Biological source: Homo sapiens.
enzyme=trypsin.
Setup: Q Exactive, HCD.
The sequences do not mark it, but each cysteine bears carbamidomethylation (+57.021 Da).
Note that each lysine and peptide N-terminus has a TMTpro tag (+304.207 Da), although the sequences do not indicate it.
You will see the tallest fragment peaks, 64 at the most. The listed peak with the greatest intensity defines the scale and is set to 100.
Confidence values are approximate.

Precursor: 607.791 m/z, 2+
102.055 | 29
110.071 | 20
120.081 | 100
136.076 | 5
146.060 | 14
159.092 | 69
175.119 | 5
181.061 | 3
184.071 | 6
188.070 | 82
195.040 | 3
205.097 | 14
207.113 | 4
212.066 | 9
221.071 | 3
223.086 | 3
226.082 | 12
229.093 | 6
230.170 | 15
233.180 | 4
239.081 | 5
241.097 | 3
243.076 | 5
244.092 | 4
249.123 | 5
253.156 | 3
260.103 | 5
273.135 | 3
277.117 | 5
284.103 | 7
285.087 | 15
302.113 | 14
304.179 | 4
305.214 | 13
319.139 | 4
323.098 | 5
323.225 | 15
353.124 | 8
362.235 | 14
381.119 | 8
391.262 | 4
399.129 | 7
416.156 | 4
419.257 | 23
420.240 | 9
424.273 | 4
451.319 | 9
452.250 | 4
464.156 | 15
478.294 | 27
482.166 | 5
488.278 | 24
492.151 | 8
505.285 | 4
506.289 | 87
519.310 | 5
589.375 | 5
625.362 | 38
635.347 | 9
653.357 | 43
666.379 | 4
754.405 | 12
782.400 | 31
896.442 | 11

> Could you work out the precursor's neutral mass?
1213.567 Da = 2 × (m/z − 1.00728).

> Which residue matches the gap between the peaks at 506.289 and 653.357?
Here the gap is 147.068, a match for phenylalanine (F) with its residue mass of 147.068.

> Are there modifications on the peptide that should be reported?
No, nothing to report.

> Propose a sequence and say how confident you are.
#1 GGSFENNW (confidence 0.99)

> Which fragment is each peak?
mz,ion
205.097,y1 +W
319.139,y2 +N
362.235,b1 +G
419.257,b2 +G
506.289,b3 +S
653.357,b4 +F
782.400,b5 +E
896.442,b6 +N
302.113,y2-NH3
416.156,y3-NH3
488.278,b3-H2O
635.347,b4-H2O
391.262,a2
478.294,a3
625.362,a4
754.405,a5
226.082,internal EN-H2O
229.093,internal NN
244.092,internal EN
249.123,internal FE-CO
277.117,internal FE
102.055,immonium E
120.081,immonium F
159.092,immonium W
305.214,whole tag

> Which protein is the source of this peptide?
ATP-dependent 6-phosphofructokinase, liver type (PFKL, P17858), residues 375 to 382.

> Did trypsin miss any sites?
Count: 0.

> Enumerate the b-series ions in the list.
b1, b2, b3, b4, b5 and b6.